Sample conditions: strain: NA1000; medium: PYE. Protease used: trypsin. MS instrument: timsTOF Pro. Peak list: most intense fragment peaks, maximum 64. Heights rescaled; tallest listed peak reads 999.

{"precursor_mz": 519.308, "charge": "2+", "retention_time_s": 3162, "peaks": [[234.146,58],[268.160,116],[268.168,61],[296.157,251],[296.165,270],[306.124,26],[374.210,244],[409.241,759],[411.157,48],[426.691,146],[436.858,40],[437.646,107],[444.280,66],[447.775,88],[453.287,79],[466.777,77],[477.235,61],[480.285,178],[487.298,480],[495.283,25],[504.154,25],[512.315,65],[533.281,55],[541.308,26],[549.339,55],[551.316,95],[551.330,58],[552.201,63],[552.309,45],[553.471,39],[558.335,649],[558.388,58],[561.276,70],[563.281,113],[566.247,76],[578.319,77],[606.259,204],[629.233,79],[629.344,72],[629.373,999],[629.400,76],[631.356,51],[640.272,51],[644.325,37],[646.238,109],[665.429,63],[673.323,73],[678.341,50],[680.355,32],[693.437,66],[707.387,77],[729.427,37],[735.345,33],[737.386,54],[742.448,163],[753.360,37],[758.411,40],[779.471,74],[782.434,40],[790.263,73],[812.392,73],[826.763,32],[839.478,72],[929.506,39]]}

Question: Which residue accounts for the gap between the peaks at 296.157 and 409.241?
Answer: It works out to 113.084, which fits leucine or isoleucine (L/I) (residue mass 113.084).

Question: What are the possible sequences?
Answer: [-17.0265]-QAILAALAQR, 99%

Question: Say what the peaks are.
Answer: y6 (629.373) | b4 (409.241) | y5 (558.335) | y4 (487.298) | b3 (296.157) | y3 (374.210) | b5 (480.285) | y7 (742.448) | b6 (551.316) | a3 (268.168) | y5-NH3 (541.308)

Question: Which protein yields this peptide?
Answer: TetR-family transcriptional regulator (CCNA_00959, A0A0H3C519), residues 61 to 70.

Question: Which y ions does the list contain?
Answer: y3, y4, y5, y6 and y7.

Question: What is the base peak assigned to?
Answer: m/z 629.373: y6, the last 6 residues (AALAQR), charge 1+.

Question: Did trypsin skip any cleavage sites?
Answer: Count: 0.